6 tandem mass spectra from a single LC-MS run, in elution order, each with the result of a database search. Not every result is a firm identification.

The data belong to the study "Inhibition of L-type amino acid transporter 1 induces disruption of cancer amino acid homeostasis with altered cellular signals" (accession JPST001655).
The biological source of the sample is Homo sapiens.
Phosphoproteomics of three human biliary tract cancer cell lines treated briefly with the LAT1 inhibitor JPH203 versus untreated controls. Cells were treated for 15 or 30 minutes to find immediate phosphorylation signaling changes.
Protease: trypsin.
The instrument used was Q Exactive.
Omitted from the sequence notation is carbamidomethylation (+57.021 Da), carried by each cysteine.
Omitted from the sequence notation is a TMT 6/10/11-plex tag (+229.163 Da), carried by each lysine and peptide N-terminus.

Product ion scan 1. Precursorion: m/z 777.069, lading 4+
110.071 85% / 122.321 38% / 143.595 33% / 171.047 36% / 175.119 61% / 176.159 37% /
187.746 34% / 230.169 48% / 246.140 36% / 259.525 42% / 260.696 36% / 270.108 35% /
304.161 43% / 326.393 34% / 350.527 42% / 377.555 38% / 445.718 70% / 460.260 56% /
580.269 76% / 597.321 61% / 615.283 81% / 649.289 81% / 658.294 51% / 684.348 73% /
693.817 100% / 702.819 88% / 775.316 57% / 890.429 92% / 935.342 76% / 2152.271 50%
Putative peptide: TEHSHS[Phospho]PGDSSAPIQNTDCCHSSER (fairly confident)
Fragment matches: imm. H 110.071; y1 175.119; whole tag 230.169; internal PGD 270.108; y2 304.161; b6-H3PO4++ 445.718; b2 460.260; b9-H3PO4++ 580.269; b3 597.321; y5 615.283; b4 684.348; b12-H3PO4++ 702.819; y6 775.316; b6-H3PO4 890.429; y7 935.342

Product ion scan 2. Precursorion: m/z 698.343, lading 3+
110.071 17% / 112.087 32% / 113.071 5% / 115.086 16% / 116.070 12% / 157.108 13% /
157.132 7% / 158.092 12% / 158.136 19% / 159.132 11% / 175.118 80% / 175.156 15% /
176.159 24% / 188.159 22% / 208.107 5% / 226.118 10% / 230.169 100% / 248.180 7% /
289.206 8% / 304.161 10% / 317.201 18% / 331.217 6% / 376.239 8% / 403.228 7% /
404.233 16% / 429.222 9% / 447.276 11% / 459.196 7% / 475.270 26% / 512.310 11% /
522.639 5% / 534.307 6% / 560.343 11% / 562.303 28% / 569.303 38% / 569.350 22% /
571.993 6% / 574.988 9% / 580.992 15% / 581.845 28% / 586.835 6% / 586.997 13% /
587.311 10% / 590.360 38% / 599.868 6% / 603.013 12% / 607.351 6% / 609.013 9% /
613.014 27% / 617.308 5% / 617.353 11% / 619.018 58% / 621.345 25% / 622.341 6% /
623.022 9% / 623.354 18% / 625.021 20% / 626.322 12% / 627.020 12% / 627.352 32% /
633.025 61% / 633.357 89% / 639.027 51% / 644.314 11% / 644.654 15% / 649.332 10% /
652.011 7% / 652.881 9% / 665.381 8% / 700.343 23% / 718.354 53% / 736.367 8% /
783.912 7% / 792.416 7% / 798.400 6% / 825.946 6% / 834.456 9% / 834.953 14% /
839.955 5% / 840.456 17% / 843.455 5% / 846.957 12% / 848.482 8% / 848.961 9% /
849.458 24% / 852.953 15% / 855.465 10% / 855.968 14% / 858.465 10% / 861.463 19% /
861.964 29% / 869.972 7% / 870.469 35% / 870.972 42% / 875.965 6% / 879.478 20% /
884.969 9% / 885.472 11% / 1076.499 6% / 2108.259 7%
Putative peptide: SSASSS[Phospho]PKRPS[Phospho]VER (confident)
Fragment matches: imm. R-NH3 112.087; y1-H2O 157.108; y1-NH3 158.092; y1 175.118; whole tag 230.169; a1 289.206; y2 304.161; b1 317.201; a2 376.239; y3 403.228; b2 404.233; a3 447.276; b3 475.270; a4 534.307; b4 562.303; y5-H3PO4 569.303; b8-H3PO4++ 586.835; y8-H3PO4++ 590.360; b5 649.332; b6-H3PO4 718.354

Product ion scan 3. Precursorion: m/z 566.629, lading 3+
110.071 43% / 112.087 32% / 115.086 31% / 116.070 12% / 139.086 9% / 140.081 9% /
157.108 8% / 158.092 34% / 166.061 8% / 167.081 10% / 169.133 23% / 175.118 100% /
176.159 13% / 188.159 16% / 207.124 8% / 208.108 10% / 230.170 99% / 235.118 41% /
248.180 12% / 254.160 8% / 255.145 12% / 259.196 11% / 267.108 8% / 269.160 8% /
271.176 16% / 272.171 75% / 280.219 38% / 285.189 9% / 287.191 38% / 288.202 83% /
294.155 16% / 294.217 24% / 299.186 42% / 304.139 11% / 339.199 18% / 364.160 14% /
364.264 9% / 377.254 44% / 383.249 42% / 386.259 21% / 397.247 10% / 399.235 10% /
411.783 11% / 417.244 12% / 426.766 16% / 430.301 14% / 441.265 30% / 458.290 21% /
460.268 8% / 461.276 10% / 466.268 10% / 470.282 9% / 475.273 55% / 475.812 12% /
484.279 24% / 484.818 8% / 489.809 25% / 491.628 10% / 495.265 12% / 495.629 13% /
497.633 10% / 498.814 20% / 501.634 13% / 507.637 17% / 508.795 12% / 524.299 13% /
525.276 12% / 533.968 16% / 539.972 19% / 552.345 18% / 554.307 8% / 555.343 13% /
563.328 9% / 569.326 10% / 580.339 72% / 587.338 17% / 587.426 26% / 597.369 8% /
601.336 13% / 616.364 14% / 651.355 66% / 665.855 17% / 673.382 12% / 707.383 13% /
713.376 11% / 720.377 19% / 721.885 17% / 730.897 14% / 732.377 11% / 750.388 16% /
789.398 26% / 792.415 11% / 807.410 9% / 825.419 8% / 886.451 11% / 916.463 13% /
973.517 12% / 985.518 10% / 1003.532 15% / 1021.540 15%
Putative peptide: GPGRPVSS[Phospho]PHELR (confident)
Fragment matches: imm. H 110.071; imm. R-NH3 112.087; y1-H2O 157.108; y1-NH3 158.092; y1 175.118; whole tag 230.170; a1 259.196; y2-NH3 271.176; b1 287.191; y2 288.202; b4++ 299.186; b5-NH3++ 339.199; internal PHE 364.160; b6++ 397.247; y3-H2O 399.235; y3 417.244; b3 441.265; b8-H3PO4++ 475.273; prec-H3PO4+++ 533.968; y4 554.307; b4-NH3 580.339; b4 597.369; y5 651.355; y6-H3PO4 720.377; y7-H3PO4 807.410; y9-H3PO4 1003.532

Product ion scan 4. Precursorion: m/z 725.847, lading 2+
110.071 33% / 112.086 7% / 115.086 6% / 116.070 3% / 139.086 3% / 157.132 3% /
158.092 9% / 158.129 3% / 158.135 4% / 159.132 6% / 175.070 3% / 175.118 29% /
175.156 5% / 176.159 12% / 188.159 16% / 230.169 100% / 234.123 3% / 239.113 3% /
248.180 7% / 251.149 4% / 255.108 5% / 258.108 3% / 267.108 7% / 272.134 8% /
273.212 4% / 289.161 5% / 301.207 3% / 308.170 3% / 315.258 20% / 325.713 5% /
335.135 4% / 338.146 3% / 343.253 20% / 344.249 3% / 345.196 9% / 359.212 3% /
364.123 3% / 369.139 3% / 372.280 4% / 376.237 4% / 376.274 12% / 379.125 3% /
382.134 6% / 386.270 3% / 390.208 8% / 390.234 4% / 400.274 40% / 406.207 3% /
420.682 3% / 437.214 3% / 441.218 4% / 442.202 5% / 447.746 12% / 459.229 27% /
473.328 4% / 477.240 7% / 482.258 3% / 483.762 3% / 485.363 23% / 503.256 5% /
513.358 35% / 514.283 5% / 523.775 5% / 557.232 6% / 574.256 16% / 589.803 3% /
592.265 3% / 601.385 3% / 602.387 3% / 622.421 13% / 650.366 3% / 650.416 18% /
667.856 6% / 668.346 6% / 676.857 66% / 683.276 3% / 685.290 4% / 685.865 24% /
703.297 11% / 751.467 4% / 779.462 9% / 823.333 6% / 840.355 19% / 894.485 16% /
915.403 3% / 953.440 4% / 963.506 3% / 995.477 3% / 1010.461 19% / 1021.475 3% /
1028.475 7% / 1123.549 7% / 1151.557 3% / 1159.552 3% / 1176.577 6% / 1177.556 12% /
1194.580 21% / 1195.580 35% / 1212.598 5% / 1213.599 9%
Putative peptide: LGIHEDS[Phospho]TNR (confident)
Fragment matches: imm. H 110.071; imm. R-NH3 112.086; y1-NH3 158.092; y1 175.118; whole tag 230.169; internal HE-CO 239.113; internal IH 251.149; internal HE 267.108; y2-NH3 272.134; y2 289.161; internal GIH 308.170; a1 315.258; b1 343.253; internal HED-H2O 364.123; a2 372.280; internal HED 382.134; y3 390.208; b5++ 390.234; b2 400.274; y7-H3PO4++ 420.682; internal GIHE 437.214; b6++ 447.746; y4-H3PO4 459.229; b7-H3PO4++ 482.258; a3 485.363; b3 513.358; y5-H3PO4 574.256; b9-H3PO4++ 589.803; a4 622.421; b4 650.416; prec-H3PO4++ 676.857; y6-H3PO4 703.297; a5 751.467; b5 779.462; y7-H3PO4 840.355; b6 894.485; y8-H3PO4 953.440; b7-H3PO4 963.506; y9-H3PO4 1010.461

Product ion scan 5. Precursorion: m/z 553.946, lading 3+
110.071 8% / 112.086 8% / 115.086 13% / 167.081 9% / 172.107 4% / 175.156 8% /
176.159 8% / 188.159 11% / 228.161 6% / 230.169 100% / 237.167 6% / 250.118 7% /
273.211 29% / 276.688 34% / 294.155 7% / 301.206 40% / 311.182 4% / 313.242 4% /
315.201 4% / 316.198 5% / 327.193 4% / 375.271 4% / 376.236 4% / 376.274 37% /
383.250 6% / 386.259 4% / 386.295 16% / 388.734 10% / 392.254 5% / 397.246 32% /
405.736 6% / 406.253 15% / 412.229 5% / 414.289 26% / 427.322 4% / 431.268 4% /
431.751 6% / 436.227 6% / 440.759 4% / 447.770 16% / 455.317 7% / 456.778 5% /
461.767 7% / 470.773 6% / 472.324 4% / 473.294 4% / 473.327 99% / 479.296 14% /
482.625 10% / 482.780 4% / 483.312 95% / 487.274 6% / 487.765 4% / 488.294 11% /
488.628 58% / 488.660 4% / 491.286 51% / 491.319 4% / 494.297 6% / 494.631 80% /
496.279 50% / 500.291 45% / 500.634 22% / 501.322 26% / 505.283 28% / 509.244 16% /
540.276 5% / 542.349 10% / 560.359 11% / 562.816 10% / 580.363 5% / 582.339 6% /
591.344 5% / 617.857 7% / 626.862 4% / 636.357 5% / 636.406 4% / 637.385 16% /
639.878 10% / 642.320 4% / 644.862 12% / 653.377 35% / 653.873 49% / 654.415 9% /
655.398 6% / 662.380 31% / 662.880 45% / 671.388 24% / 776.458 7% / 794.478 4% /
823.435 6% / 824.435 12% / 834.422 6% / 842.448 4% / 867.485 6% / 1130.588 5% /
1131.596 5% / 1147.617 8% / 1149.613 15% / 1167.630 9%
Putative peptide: ALS[Phospho]PGRES[Phospho]PK (confident)
Fragment matches: imm. R-NH3 112.086; whole tag 230.169; y2++ 237.167; a1 273.211; b1 301.206; internal PGR 311.182; y1 376.274; a2 386.295; b6-H3PO4++ 397.246; b2 414.289; y2-H2O 455.317; b7-H3PO4++ 461.767; y2 473.327; b3-H3PO4 483.312; y7-H3PO4++ 491.286; y7++ 540.276; y3-H3PO4 542.349; b4-H3PO4 580.363; b5-H3PO4 637.385; y4-H3PO4 671.388

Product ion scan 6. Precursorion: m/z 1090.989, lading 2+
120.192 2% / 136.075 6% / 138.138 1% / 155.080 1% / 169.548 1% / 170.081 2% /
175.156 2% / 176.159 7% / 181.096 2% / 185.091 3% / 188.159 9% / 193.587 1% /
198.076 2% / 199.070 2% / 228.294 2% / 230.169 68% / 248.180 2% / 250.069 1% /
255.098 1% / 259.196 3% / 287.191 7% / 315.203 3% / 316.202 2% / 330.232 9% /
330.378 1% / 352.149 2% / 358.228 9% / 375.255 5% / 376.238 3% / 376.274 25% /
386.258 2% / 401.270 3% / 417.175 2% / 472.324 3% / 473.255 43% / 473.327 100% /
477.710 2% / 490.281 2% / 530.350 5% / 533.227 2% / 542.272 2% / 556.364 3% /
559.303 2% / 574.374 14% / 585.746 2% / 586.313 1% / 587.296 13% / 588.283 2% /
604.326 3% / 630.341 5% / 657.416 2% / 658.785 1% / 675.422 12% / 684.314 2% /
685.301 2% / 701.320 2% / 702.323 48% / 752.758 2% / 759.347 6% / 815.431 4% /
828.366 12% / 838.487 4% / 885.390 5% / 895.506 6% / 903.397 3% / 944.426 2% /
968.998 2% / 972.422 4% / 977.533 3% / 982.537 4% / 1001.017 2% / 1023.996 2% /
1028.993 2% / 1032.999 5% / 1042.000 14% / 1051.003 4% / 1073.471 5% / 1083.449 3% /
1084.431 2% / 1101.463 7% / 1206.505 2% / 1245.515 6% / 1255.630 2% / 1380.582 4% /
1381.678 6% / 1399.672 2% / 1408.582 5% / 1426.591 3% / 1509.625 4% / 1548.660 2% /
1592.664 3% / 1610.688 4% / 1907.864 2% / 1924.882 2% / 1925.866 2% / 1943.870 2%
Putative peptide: GADNDGS[Phospho]GSESGYTTPK (leaning) / GADNDGSGS[Phospho]ESGYTTPK (doubtful)
Same sequence; the site is what is uncertain.
Fragment matches (first sequence): imm. Y 136.075; whole tag 230.169; a1 259.196; b1 287.191; a2 330.232; b2 358.228; y1 376.274; b3 473.255; y2 473.327; y3-H2O 556.364; a4 559.303; y3 574.374; b4 587.296; y4-H2O 657.416; y4 675.422; b5-H2O 684.314; b5-NH3 685.301; b5 702.323; b6 759.347; b7-H3PO4 828.366; y5 838.487; b8-H3PO4 885.390; y6 895.506; b9-H3PO4 972.422; y7 982.537; prec-H3PO4++ 1042.000; b10-H3PO4 1101.463; b12-H3PO4 1245.515; y10 1255.630; y12-H3PO4 1381.678; b13-H3PO4 1408.582; b14-H3PO4 1509.625